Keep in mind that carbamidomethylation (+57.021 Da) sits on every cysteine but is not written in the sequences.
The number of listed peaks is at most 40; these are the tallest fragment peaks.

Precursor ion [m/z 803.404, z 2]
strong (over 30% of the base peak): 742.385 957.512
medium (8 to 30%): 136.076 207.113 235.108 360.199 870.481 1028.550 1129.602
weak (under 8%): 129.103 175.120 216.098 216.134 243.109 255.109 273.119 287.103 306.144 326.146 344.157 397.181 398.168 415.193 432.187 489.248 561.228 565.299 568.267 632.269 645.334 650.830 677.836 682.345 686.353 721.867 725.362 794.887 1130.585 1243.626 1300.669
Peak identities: y1 175.120; y3 360.199; y4 489.248; y6 645.334; y7 742.385; y8 870.481; y9 957.512; y10 1028.550; y11 1129.602; y11(2+) 565.299; y12 1243.626; y13 1300.669; y13(2+) 650.830; y14(2+) 686.353; y15(2+) 721.867; b2 235.108; b3 306.144; y7-NH3 725.362; y14-NH3(2+) 677.836; b6-NH3 561.228; b7-NH3 632.269; a2 207.113; parent-NH3(2+) 794.887; internal NT 216.098; internal SK 216.134; internal AGN 243.109; internal GNT-H2O 255.109; internal GNT 273.119; internal AGNT 344.157; imm. Y 136.076
Suggested sequence: YAAGNTASKPGVEGQR [near certain, 99%]
Modified residues: none
Monoisotopic mass: 1604.7907 Da
Intensity explained: 89%
Bond coverage: 13 of 15
Protein match: Multiprotein-bridging factor 1 (mbf-1, Q871W6)
Position in protein: 49-64
Taxon: Neurospora crassa
Observed mass: 1604.793 Da

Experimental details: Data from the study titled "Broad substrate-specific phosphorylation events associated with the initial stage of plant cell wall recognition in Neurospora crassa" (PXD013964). Sample from Neurospora crassa. Experimental condition: strain: FGSC 2489; genotype: wild type; medium: Vogel's salts, pre-grown on 2% sucrose; treatment: D-galacturonic acid + L-rhamnose; dose: 1 mM each; time: 2 minute. Peptides were generated by digestion with trypsin. The spectra were recorded on Q Exactive.